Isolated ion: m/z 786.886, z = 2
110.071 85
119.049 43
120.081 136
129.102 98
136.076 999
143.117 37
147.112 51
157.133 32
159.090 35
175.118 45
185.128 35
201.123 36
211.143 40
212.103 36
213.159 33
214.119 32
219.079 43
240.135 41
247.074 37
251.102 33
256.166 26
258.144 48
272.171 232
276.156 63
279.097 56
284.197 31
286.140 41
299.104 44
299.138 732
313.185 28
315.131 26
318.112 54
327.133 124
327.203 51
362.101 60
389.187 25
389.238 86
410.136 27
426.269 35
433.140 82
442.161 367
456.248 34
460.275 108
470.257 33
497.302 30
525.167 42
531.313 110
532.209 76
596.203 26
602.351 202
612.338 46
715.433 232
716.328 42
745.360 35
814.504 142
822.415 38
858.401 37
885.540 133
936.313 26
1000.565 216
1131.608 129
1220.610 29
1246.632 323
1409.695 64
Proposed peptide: YYDMDAVIAAALEK
Est. probability: 99%
Modifications: none
Theoretical neutral mass: 1571.7541 Da
Cleavages seen: 13 of 13
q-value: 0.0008
Organism: Pseudoramibacter alactolyticus
Neutral mass: 1571.757 Da
Order not shown by the fragments: none
Annotation: 129.102 -> y1-H2O+, 136.076 -> imm. Y, 147.112 -> y1+, 157.133 -> int IA-CO, 185.128 -> int IA, 213.159 -> int VI, 214.119 -> int AAA, 219.079 -> int DM-CO, 247.074 -> int DM, 251.102 -> int YD-CO, 256.166 -> int IAA, 258.144 -> y2-H2O+, 276.156 -> y2+, 279.097 -> int YD, 284.197 -> int AVI, 286.140 -> int DAV, 299.138 -> a2+, 318.112 -> int MDA, 327.133 -> b2+, 327.203 -> int IAAA, 362.101 -> int DMD, 389.238 -> y3+, 410.136 -> int YDM, 433.140 -> int DMDA, 442.161 -> b3+, 460.275 -> y4+, 525.167 -> int YDMD, 531.313 -> y5+, 602.351 -> y6+, 715.433 -> y7+, 814.504 -> y8+, 885.540 -> y9+, 1000.565 -> y10+, 1131.608 -> y11+, 1246.632 -> y12+, 1409.695 -> y13+

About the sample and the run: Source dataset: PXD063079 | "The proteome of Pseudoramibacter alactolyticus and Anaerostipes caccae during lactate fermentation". The study covers Anaerostipes caccae and Pseudoramibacter alactolyticus. The peptides come from proteins digested with trypsin. The mass spectrometer used was Q Exactive, with HCD as the fragmentation method.